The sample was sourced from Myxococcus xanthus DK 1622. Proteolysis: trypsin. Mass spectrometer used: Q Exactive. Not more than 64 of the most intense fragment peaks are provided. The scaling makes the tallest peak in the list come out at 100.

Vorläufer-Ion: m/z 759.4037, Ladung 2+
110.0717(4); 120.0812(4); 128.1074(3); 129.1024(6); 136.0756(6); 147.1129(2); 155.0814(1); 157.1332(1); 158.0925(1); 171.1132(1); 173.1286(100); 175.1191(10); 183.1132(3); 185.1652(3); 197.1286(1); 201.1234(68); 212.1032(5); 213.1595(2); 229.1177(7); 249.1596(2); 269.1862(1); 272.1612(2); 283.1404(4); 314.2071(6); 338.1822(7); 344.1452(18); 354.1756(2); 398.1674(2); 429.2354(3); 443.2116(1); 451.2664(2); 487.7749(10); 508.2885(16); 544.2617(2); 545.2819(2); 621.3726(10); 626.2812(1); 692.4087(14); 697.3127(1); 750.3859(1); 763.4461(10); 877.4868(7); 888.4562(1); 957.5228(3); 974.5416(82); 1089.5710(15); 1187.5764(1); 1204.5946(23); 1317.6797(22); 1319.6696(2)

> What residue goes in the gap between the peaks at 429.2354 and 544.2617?
The step is 115.0263; aspartate (D) has residue mass 115.0269 and matches it.

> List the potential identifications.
{"TVLDDPNAALGLYR": 0.99}

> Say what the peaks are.
- Y immonium, 136.0756
- y1-NH3, 158.0925
- int LG, 171.1132
- a2, 173.1286
- y1, 175.1191
- b2-H2O, 183.1132
- int VL-CO, 185.1652
- b2, 201.1234
- int PN, 212.1032
- int VL, 213.1595
- int LD, 229.1177
- int PNA, 283.1404
- b3, 314.2071
- y2, 338.1822
- int LDD, 344.1452
- int PNAA, 354.1756
- int DPNA, 398.1674
- b4, 429.2354
- int VLDD, 443.2116
- y3, 451.2664
- y9++, 487.7749
- y4, 508.2885
- b5, 544.2617
- y5, 621.3726
- y6, 692.4087
- y7, 763.4461
- y8, 877.4868
- y9-NH3, 957.5228
- y9, 974.5416
- y10, 1089.5710
- y11-NH3, 1187.5764
- y11, 1204.5946
- y12, 1317.6797

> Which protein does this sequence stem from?
Adventurous gliding motility protein AgmK (agmK, Q1D2V1), residues 1033 to 1046.